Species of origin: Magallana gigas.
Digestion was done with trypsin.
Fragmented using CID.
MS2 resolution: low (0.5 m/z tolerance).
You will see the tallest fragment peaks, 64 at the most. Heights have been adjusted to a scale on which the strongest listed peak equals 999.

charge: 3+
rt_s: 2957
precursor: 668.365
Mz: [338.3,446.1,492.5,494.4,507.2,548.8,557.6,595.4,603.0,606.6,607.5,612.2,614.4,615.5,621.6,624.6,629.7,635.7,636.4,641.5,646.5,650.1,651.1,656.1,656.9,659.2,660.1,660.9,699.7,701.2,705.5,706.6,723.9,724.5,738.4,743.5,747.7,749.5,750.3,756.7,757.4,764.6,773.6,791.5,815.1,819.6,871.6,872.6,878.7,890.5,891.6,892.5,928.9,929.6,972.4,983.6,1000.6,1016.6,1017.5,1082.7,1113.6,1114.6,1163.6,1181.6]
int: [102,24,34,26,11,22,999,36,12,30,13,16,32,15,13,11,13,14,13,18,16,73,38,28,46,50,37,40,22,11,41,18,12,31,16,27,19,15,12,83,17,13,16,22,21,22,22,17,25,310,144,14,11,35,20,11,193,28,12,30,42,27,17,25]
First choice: LHIIEVGQPPQGNQPFTK, 0.99
Modified residues: none
Molecular formula: C91H143N25O26
Theoretical neutral mass: 2002.0636 Da
Share of listed intensity explained: 61%
Cleavages seen: 7 of 17
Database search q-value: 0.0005
Order not shown by the fragments: L1-E5, G7-Q8, P10-Q11, G12-Q14, P15-F16, T17-K18
Peaks accounted for: 446.1 b8(2+); 492.5 y4; 494.4 b9(2+); 557.6 y10(2+); 650.1 y12(2+); 699.7 y13(2+); 705.5 b6; 706.6 b6+i; 756.7 b14(2+); 791.5 y7; 878.7 b16(2+); 890.5 b8; 891.6 b8+i; 1016.6 y9; 1017.5 y9+i; 1113.6 y10; 1114.6 y10+i